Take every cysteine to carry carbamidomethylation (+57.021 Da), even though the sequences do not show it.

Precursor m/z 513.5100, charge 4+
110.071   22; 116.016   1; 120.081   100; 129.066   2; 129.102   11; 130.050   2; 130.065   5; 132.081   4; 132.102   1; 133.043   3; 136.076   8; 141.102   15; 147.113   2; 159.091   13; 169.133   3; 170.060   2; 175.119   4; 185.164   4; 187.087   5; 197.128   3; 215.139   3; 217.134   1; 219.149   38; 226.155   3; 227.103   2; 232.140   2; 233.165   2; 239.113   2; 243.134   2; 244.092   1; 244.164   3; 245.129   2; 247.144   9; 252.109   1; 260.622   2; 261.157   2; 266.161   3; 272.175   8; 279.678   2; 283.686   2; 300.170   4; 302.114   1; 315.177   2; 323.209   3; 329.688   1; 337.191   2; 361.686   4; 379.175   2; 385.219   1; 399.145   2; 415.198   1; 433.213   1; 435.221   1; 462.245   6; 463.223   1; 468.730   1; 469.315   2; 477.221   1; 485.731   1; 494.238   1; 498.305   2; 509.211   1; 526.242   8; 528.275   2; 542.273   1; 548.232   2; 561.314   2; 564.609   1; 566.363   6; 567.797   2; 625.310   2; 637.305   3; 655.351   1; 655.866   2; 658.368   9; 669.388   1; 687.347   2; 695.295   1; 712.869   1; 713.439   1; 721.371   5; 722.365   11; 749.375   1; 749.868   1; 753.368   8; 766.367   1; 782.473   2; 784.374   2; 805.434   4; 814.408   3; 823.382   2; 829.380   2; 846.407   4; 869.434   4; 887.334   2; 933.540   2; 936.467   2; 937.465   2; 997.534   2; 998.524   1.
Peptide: FVLWDQQHKFPVFM[Oxidation]GR 0.90
Mods: oxidation on M14; Elemental formula: C98H139N25O22S; Calculated monoisotopic mass: 2050.0247 Da; Error: -6.7 ppm; Intensity explained: 66%; From protein: Plasma protease C1 inhibitor (SERPING1, P05155); Organism: Homo sapiens; Precursor neutral mass: 2050.011 Da; Residues the ladder does not order: F1-V2, D5-Q7
Fragment annotation: {"imm. F": 120.081, "a2": 219.149, "imm. H": 110.071, "imm. W": 159.091, "y6": 722.365, "y6-CH4SO": 658.368, "b2": 247.144, "y4": 526.242, "y12++": 753.368, "internal LW-CO": 272.175, "y4-CH4SO": 462.245, "y12-CH4SO++": 721.371, "y7-CH4SO": 805.434, "y13++": 846.407, "internal LW": 300.170, "y7": 869.434, "y6++": 361.686, "y1": 175.119, "internal PV-CO": 169.133, "y13-CH4SO++": 814.408, "internal PV": 197.128, "internal HK": 266.161, "y3-CH4SO": 315.177, "y11-NH3++": 687.347, "y2": 232.140, "y9++": 567.797, "y5": 625.310, "y5-CH4SO": 561.314, "y3": 379.175, "y8": 997.534, "internal FP": 245.129, "y13+++": 564.609, "internal FP-CO": 217.134, "y6-CH4SO++": 329.688, "y7++": 435.221, "internal DQ": 244.092, "internal DQQH": 509.211, "internal WD": 302.114, "internal LWD": 415.198}

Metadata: Material from Homo sapiens was analysed. Recorded for this sample: material: urine; clinical group: healthy; extract: protein fraction (ultrafiltration retentate, digested); fraction: fraction 7-9; method: LC-MS/MS, Q Exactive. Spectra were acquired by HCD fragmentation.